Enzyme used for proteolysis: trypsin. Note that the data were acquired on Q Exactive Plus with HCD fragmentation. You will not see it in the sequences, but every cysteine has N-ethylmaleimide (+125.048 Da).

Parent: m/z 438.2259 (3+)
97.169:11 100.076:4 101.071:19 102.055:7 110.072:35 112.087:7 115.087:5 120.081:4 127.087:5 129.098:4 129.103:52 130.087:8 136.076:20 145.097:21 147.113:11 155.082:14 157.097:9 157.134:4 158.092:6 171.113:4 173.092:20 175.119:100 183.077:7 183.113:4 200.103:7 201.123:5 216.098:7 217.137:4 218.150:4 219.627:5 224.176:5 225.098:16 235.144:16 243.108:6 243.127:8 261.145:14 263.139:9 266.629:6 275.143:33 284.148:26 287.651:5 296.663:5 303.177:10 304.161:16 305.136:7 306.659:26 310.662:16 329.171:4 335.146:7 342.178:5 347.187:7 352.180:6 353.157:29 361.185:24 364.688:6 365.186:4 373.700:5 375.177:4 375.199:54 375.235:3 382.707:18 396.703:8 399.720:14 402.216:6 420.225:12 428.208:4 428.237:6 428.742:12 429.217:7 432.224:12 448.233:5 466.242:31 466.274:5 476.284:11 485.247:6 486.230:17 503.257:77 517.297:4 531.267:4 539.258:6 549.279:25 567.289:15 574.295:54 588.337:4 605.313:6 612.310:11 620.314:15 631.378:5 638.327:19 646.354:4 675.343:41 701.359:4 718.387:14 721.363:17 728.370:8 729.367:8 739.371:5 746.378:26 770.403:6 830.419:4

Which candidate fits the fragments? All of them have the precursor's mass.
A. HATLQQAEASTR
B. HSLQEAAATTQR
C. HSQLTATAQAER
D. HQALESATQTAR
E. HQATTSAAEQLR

HSQLTATAQAER, labeled C. Looking at matched b and y ions, we get 1 for A, 5 for B, 15 for C, 1 for D and 2 for E.

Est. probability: 99%
Peak annotations: 175.119: y1 | 304.161: y2 | 375.199: y3 | 503.257: y4 | 574.295: y5 | 287.651: y5++ | 675.343: y6 | 746.378: y7 | 225.098: b2 | 353.157: b3 | 466.242: b4 | 567.289: b5 | 284.148: b5++ | 638.327: b6 | 739.371: b7 | 158.092: y1-NH3 | 485.247: y4-H2O | 486.230: y4-NH3 | 243.127: y4-H2O++ | 329.171: y6-H2O++ | 728.370: y7-H2O | 364.688: y7-H2O++ | 335.146: b3-H2O | 448.233: b4-H2O | 549.279: b5-H2O | 275.143: b5-H2O++ | 620.314: b6-H2O | 310.662: b6-H2O++ | 721.363: b7-H2O | 361.185: b7-H2O++ | 396.703: b8-H2O++ | 432.224: prec-H2O+++ | 145.097: TA-CO internal | 155.082: TA-H2O internal | 173.092: TA internal | 200.103: AQ internal | 216.098: SQ internal | 101.071: imm Q | 102.055: imm E | 110.072: imm H | 112.087: imm R-NH3